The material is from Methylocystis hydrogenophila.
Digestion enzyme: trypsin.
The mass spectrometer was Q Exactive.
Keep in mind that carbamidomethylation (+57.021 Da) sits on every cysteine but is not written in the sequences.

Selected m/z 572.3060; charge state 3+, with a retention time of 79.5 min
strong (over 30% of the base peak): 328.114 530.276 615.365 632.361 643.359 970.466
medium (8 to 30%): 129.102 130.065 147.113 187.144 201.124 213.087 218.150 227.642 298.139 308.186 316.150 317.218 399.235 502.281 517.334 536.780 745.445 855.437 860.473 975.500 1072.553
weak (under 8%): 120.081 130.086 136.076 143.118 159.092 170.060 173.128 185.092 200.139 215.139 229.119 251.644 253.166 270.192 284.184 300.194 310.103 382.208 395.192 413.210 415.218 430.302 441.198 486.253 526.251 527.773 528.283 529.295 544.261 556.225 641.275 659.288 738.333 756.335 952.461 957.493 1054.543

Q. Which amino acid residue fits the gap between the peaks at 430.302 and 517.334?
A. Observed difference: 87.032. Matching residue: serine (S). Residue mass: 87.032.

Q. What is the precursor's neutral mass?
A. Using (m/z − 1.00728) × 3, the mass is 1713.896 Da.

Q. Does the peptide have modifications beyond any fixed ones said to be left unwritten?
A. No modifications to list.

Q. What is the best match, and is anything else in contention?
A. LREMLPDDIDSLVAK - secure, 99%

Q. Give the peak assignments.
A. 129.102 is y1-H2O, 130.086 is y1-NH3, 147.113 is y1, 185.092 is PD-CO internal, 200.139 is y2-H2O, 201.124 is y2-NH3, 213.087 is PD internal, 218.150 is y2, 229.119 is DI internal, 253.166 is b2-NH3, 270.192 is b2, 298.139 is IDS-H2O internal, 300.194 is y3-NH3, 316.150 is IDS internal, 317.218 is y3, 328.114 is PDD internal, 382.208 is b3-NH3, 399.235 is b3, 415.218 is DSLV internal, 430.302 is y4, 441.198 is LPDD internal, 502.281 is a4, 517.334 is y5, 527.773 is y10-H2O++, 530.276 is b4, 536.780 is y10++, 556.225 is PDDID internal, 615.365 is a5, 632.361 is y6, 643.359 is b5, 745.445 is y7, 855.437 is b7, 860.473 is y8, 952.461 is b8-H2O, 957.493 is y9-H2O, 970.466 is b8, 975.500 is y9, 1054.543 is y10-H2O, 1072.553 is y10

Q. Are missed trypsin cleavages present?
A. Missed cleavages: 1; C-terminal to R2.

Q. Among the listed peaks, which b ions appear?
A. b2, b3, b4, b5, b7 and b8.

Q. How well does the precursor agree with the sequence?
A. Expected m/z 572.3063; deviation -0.6 ppm.

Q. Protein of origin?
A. CvpA family protein (F7D13_02785, A0ABX6EE69, Methylocystis rosea), residues 151 to 165 (not unique: other genes encoding it, 1).